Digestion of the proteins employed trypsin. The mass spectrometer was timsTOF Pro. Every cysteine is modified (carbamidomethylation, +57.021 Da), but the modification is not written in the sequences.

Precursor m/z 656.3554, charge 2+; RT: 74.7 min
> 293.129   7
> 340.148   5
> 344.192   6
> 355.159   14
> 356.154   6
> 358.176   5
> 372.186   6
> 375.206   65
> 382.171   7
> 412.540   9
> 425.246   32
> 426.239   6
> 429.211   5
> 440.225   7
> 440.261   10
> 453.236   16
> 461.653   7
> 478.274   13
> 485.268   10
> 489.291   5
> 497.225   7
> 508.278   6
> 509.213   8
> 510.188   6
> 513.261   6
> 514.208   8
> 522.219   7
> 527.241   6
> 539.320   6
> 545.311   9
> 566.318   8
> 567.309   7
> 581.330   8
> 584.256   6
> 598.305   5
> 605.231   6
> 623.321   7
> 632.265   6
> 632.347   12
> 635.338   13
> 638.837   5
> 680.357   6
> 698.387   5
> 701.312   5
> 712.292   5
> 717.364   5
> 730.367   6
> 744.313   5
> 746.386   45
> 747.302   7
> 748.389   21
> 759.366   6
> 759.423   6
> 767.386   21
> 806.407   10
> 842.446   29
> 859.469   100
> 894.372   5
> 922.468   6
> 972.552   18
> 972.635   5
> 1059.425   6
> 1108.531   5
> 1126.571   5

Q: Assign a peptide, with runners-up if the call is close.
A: (pyro)-QEVILNSGIPMK
Confidence: firm, 99%

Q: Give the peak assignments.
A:
mz,ion
340.148,b3
358.176,y3-NH3
372.186,int LNSG
375.206,y3
453.236,b4
478.274,y9-NH3++
545.311,y5
566.318,b5
632.347,y6
680.357,b6
746.386,y7
767.386,b7
806.407,b8-H2O
842.446,y8-NH3
859.469,y8
972.552,y9

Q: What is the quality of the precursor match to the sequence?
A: Calculated m/z 656.3525 implies an error of +4.4 ppm.